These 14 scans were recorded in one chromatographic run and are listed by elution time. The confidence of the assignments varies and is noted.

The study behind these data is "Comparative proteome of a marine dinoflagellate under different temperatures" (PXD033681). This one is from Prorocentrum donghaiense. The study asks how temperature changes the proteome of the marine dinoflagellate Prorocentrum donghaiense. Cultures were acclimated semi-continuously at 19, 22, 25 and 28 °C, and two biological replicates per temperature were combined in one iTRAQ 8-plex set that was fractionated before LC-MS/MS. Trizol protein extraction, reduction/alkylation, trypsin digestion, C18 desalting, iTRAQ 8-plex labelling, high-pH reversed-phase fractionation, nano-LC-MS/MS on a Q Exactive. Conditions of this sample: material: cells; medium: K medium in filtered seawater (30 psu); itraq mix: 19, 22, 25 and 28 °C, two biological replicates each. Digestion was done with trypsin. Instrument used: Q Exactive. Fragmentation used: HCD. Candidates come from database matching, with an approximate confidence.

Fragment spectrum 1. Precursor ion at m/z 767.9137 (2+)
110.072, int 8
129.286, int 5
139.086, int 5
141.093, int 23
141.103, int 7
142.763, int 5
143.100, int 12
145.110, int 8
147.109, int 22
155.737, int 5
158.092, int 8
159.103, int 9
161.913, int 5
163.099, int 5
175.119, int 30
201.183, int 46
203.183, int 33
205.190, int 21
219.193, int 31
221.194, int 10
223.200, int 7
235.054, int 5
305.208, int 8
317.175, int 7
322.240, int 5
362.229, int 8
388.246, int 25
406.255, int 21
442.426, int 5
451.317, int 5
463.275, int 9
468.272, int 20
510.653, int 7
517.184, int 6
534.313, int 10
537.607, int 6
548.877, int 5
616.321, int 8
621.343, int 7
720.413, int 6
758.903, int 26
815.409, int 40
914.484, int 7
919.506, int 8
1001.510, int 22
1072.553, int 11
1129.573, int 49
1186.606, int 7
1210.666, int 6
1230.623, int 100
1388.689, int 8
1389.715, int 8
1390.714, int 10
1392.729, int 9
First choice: [+304.2054]-TGASVAQANAQGR [high]
Precursor mass error: -2.5 ppm | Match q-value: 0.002 | Order not shown by the fragments: A6-Q7, A8-G12
Peak labels:
| m/z | ion |
|---|---|
| 175.119 | y1 |
| 616.321 | y6 |
| 815.409 | y8 |
| 914.484 | y9 |
| 1001.510 | y10 |
| 1072.553 | y11 |
| 1129.573 | y12 |
| 406.255 | b1 |
| 463.275 | b2 |
| 534.313 | b3 |
| 621.343 | b4 |
| 720.413 | b5 |
| 919.506 | b7 |
| 158.092 | y1-NH3 |
| 758.903 | parent-H2O++ |

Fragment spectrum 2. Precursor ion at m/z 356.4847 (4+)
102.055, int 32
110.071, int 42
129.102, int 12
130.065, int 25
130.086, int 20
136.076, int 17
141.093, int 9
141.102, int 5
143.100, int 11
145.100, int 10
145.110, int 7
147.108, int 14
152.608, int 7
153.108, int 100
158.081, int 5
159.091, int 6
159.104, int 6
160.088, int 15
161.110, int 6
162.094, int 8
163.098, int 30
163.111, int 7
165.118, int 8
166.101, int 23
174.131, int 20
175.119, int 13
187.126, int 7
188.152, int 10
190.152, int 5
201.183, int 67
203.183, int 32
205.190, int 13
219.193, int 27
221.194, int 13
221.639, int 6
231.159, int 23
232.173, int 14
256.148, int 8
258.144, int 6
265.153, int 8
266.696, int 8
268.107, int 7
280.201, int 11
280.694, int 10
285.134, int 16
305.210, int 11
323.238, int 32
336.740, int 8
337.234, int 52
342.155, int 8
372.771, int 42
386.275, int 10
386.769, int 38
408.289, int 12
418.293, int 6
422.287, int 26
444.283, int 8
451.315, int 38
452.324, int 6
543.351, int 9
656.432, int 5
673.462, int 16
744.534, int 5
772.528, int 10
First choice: [+304.2054]-RVLVAEK[+304.2054] [high]
Precursor mass error: -5.8 ppm | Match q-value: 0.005 | Order not shown by the fragments: none
Peak labels:
| m/z | ion |
|---|---|
| 451.315 | y1 |
| 231.159 | b1++ |
| 280.694 | b2++ |
| 673.462 | b3 |
| 337.234 | b3++ |
| 772.528 | b4 |
| 386.769 | b4++ |
| 422.287 | b5++ |
| 543.351 | b2-NH3 |
| 656.432 | b3-NH3 |
| 744.534 | a4 |
| 102.055 | imm E |
| 305.210 | tag ion |

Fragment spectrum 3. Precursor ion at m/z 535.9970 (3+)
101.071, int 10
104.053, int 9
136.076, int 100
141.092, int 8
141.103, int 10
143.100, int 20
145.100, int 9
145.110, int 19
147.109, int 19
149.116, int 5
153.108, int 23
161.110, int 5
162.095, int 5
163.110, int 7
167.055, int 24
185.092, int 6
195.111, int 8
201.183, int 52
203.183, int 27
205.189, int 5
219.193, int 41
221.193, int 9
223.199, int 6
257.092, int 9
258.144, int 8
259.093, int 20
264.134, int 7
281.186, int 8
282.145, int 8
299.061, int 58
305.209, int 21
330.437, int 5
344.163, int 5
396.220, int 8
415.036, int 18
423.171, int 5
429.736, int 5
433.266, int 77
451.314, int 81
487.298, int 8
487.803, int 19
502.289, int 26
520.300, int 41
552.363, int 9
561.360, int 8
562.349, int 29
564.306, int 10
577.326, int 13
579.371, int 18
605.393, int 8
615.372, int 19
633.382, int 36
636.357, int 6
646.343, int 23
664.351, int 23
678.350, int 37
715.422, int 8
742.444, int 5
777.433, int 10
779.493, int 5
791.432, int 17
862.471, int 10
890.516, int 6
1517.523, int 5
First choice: no reliable match

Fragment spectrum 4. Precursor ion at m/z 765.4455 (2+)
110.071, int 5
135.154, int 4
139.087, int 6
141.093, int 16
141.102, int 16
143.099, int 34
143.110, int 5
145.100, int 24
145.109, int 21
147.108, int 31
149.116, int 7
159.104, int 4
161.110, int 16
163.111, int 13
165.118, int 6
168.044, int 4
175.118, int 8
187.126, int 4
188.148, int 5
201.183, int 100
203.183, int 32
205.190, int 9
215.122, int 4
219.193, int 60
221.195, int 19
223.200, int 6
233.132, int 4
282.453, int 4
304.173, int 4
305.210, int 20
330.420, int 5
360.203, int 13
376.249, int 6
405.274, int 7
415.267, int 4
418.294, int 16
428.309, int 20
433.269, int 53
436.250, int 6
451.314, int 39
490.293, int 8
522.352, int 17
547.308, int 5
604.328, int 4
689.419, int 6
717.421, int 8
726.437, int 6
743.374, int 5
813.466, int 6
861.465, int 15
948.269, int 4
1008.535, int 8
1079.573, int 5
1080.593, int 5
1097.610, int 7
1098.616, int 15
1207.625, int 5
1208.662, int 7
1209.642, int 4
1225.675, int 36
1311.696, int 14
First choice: [+304.2054]-QGGGLSGFAK[+304.2054] [very high]
Precursor mass error: -3.8 ppm | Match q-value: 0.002 | Order not shown by the fragments: none
Peak labels:
| m/z | ion |
|---|---|
| 451.314 | y1 |
| 522.352 | y2 |
| 726.437 | y4 |
| 813.466 | y5 |
| 1097.610 | y9 |
| 433.269 | b1 |
| 490.293 | b2 |
| 547.308 | b3 |
| 604.328 | b4 |
| 717.421 | b5 |
| 861.465 | b7 |
| 1008.535 | b8 |
| 1079.573 | b9 |
| 1080.593 | y9-NH3 |
| 405.274 | a1 |
| 689.419 | a5 |
| 305.210 | tag ion |

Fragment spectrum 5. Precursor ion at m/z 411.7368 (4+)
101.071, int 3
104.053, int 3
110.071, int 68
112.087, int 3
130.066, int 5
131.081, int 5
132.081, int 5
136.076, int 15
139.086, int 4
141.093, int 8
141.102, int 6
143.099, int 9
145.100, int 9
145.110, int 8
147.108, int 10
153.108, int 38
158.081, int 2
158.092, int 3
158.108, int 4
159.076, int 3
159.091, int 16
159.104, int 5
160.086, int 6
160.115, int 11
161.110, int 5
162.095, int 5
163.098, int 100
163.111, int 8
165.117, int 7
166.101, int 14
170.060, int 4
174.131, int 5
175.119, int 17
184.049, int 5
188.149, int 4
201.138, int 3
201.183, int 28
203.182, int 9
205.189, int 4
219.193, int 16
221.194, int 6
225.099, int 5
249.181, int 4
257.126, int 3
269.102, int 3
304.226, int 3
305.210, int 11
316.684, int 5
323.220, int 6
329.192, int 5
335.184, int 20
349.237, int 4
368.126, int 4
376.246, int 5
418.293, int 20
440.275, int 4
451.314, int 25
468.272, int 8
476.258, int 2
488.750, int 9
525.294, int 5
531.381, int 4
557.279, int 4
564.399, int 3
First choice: [+304.2054]-LIHSAADRFPGR [high]
Precursor mass error: -1.8 ppm | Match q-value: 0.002 | Order not shown by the fragments: S4-D7, P10-G11
Peak labels:
| m/z | ion |
|---|---|
| 175.119 | y1 |
| 329.192 | y3 |
| 476.258 | y4 |
| 316.684 | y5++ |
| 488.750 | y9++ |
| 557.279 | y10++ |
| 418.293 | b1 |
| 531.381 | b2 |
| 158.092 | y1-NH3 |
| 440.275 | b6-H2O++ |
| 110.071 | imm H |
| 112.087 | imm R-NH3 |
| 305.210 | tag ion |

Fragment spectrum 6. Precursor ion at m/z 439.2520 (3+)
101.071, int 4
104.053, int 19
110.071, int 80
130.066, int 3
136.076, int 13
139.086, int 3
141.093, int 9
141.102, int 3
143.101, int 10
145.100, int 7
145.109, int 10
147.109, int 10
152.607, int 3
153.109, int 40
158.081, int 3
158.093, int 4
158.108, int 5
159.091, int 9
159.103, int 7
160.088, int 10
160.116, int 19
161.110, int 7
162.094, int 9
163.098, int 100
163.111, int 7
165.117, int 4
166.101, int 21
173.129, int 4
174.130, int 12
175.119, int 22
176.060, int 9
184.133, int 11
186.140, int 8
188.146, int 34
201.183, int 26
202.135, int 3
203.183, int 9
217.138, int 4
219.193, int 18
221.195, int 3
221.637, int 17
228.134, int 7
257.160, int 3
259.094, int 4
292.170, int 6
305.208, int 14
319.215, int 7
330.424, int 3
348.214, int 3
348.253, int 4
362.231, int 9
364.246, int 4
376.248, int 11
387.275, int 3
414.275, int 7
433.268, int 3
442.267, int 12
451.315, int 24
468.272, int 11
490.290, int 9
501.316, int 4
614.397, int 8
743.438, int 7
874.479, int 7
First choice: [+304.2054]-HMELNIVR [high]
Precursor mass error: -3.3 ppm | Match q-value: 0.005 | Order not shown by the fragments: I6-V7
Peak labels:
| m/z | ion |
|---|---|
| 175.119 | y1 |
| 387.275 | y3 |
| 501.316 | y4 |
| 614.397 | y5 |
| 743.438 | y6 |
| 874.479 | y7 |
| 442.267 | b1 |
| 221.637 | b1++ |
| 158.093 | y1-NH3 |
| 257.160 | y2-NH3 |
| 414.275 | a1 |
| 104.053 | imm M |
| 110.071 | imm H |

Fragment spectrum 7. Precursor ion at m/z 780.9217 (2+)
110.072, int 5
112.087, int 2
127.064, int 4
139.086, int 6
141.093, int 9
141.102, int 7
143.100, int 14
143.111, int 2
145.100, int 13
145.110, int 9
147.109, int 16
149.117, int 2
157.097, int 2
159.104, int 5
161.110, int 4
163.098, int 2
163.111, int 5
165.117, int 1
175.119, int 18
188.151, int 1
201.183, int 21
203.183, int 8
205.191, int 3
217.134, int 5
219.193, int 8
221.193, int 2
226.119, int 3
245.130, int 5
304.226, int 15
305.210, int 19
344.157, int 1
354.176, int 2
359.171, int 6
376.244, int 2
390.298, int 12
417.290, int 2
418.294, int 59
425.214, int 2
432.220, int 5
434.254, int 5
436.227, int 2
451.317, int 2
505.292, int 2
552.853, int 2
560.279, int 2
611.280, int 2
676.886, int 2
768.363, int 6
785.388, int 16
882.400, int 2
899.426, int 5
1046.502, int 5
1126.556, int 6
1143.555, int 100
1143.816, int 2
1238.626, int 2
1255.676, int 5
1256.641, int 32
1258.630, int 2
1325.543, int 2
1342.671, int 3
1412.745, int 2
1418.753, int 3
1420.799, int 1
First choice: [+304.2054]-LPFNPQQAGER [high]
Precursor mass error: -4.8 ppm | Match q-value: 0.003 | Order not shown by the fragments: P5-Q6, A8-E10
Peak labels:
| m/z | ion |
|---|---|
| 175.119 | y1 |
| 432.220 | y4 |
| 560.279 | y5 |
| 785.388 | y7 |
| 899.426 | y8 |
| 1046.502 | y9 |
| 1143.555 | y10 |
| 418.294 | b1 |
| 344.157 | y3-NH3 |
| 768.363 | y7-NH3 |
| 882.400 | y8-NH3 |
| 390.298 | a1 |
| 217.134 | int. PF-CO |
| 226.119 | int. PQ |
| 245.130 | int. PF |
| 354.176 | int. PQQ |
| 359.171 | int. PFN |
| 425.214 | int. PQQA |
| 611.280 | int. PQQAGE |
| 112.087 | imm R-NH3 |
| 305.210 | tag ion |

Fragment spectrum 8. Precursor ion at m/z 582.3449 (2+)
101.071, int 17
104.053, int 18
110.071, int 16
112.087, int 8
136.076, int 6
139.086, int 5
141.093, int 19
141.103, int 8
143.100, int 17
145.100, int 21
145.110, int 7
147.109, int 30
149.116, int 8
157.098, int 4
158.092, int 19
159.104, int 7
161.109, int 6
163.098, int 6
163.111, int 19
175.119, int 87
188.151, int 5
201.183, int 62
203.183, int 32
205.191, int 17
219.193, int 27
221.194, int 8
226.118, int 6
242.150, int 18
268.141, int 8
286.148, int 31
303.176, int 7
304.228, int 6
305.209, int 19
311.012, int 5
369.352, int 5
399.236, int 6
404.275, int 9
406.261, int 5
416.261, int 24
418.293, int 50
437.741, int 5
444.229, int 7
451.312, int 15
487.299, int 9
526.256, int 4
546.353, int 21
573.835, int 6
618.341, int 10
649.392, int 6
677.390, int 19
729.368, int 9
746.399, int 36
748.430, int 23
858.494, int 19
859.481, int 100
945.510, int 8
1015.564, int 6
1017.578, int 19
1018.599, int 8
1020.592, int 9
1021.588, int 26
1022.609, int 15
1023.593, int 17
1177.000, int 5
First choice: [+304.2054]-LQMALQR [high]
Precursor mass error: -4.0 ppm | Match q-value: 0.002 | Order not shown by the fragments: none
Peak labels:
| m/z | ion |
|---|---|
| 175.119 | y1 |
| 303.176 | y2 |
| 416.261 | y3 |
| 487.299 | y4 |
| 618.341 | y5 |
| 746.399 | y6 |
| 418.293 | b1 |
| 546.353 | b2 |
| 677.390 | b3 |
| 748.430 | b4 |
| 158.092 | y1-NH3 |
| 286.148 | y2-NH3 |
| 399.236 | y3-NH3 |
| 729.368 | y6-NH3 |
| 649.392 | a3 |
| 573.835 | parent-NH3++ |
| 444.229 | int. QMAL |
| 101.071 | imm Q |
| 104.053 | imm M |
| 112.087 | imm R-NH3 |
| 305.209 | tag ion |

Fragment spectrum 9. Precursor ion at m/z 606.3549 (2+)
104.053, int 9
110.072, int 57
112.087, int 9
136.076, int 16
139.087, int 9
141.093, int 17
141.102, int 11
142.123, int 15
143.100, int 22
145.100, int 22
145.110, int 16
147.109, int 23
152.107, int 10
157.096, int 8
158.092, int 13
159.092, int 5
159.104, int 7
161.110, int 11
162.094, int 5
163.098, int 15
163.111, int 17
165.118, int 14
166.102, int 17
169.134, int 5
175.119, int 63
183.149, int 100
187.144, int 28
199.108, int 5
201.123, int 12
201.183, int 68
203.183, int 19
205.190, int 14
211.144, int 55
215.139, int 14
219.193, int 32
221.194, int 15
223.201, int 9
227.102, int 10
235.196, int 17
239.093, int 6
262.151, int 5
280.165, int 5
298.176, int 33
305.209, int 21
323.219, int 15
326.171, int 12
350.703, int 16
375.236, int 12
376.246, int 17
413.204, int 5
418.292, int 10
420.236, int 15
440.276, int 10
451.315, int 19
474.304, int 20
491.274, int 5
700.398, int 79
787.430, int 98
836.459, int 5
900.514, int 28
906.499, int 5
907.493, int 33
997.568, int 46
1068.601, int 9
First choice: no confident match

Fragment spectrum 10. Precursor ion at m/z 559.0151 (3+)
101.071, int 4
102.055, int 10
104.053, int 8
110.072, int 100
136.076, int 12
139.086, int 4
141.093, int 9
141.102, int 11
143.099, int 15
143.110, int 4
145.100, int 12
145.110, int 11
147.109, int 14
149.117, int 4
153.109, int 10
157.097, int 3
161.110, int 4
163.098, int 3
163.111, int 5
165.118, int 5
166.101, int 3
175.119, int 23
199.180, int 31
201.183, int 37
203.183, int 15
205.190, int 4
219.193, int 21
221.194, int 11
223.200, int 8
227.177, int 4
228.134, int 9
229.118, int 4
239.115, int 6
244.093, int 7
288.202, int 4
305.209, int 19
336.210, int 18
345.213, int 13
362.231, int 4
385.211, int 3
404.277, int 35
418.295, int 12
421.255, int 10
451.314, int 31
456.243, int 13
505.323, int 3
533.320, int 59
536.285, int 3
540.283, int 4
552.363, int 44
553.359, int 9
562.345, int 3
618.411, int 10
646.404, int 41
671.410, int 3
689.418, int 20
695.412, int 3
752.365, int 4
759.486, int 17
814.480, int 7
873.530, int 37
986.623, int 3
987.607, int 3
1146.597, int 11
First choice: [+304.2054]-VEILNIHTK[+304.2054] [very high]
Precursor mass error: -3.3 ppm | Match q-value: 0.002 | Order not shown by the fragments: none
Peak labels:
| m/z | ion |
|---|---|
| 451.314 | y1 |
| 552.363 | y2 |
| 689.418 | y3 |
| 345.213 | y3++ |
| 404.277 | b1 |
| 533.320 | b2 |
| 646.404 | b3 |
| 759.486 | b4 |
| 873.530 | b5 |
| 986.623 | b6 |
| 562.345 | b7++ |
| 671.410 | y3-H2O |
| 336.210 | y3-H2O++ |
| 505.323 | a2 |
| 618.411 | a3 |
| 228.134 | int. LN |
| 102.055 | imm E |
| 110.072 | imm H |
| 305.209 | tag ion |

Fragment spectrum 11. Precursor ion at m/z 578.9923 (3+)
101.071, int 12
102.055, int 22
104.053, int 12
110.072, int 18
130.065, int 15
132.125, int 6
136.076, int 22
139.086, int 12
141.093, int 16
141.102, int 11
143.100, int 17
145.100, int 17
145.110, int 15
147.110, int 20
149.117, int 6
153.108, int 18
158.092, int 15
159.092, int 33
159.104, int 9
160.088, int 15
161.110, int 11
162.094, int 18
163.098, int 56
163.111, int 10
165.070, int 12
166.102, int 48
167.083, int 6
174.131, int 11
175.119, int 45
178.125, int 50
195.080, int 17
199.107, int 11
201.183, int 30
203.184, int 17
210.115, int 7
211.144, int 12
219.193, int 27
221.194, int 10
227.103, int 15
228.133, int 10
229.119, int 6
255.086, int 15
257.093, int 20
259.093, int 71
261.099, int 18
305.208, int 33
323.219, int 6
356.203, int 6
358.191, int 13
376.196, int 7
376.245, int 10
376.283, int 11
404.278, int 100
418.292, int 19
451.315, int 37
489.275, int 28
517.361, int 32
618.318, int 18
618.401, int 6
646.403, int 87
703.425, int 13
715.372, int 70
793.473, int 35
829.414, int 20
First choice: [+304.2054]-VLEFINPELNSR [very high]
Precursor mass error: -3.9 ppm | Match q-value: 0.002 | Order not shown by the fragments: N10-S11
Peak labels:
| m/z | ion |
|---|---|
| 175.119 | y1 |
| 376.196 | y3 |
| 489.275 | y4 |
| 618.318 | y5 |
| 715.372 | y6 |
| 358.191 | y6++ |
| 829.414 | y7 |
| 404.278 | b1 |
| 517.361 | b2 |
| 646.403 | b3 |
| 793.473 | b4 |
| 158.092 | y1-NH3 |
| 376.283 | a1 |
| 618.401 | a3 |
| 102.055 | imm E |

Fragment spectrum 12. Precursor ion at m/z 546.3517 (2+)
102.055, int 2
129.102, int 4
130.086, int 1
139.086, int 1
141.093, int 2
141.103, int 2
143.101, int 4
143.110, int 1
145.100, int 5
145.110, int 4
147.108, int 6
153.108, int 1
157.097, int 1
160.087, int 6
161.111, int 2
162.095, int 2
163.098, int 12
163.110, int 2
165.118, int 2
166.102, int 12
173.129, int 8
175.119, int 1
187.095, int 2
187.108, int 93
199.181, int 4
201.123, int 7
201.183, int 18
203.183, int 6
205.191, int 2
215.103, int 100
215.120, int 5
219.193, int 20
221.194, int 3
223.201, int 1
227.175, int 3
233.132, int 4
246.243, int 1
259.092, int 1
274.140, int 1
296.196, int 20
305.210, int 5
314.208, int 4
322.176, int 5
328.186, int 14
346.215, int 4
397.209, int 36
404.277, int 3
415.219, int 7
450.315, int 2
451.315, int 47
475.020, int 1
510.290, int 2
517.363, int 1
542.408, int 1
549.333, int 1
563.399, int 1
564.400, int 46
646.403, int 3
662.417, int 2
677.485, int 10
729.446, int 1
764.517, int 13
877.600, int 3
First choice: [+42.0106]-LTASLLK[+304.2054] [low]
Peak labels:
| m/z | ion |
|---|---|
| 451.315 | y1 |
| 564.400 | y2 |
| 677.485 | y3 |
| 764.517 | y4 |
| 328.186 | b3 |
| 415.219 | b4 |
| 397.209 | b4-H2O |
| 510.290 | b5-H2O |
| 296.196 | int. SLL-H2O |
| 314.208 | int. SLL |
| 305.210 | tag ion |

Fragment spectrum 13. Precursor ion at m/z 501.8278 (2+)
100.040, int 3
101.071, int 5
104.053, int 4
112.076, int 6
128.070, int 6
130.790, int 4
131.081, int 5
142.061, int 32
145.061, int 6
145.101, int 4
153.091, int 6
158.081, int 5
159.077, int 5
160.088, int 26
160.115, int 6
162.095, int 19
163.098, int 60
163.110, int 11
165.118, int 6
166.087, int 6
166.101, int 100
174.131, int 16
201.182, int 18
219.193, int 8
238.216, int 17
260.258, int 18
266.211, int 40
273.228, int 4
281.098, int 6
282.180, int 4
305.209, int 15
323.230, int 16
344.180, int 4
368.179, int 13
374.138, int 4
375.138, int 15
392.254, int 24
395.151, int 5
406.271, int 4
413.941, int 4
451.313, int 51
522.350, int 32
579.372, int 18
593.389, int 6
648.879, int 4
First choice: unassigned

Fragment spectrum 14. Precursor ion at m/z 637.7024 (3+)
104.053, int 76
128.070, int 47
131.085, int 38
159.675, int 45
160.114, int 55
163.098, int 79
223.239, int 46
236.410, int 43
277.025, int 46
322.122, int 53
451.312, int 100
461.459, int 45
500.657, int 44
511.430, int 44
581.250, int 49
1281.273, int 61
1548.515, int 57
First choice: none found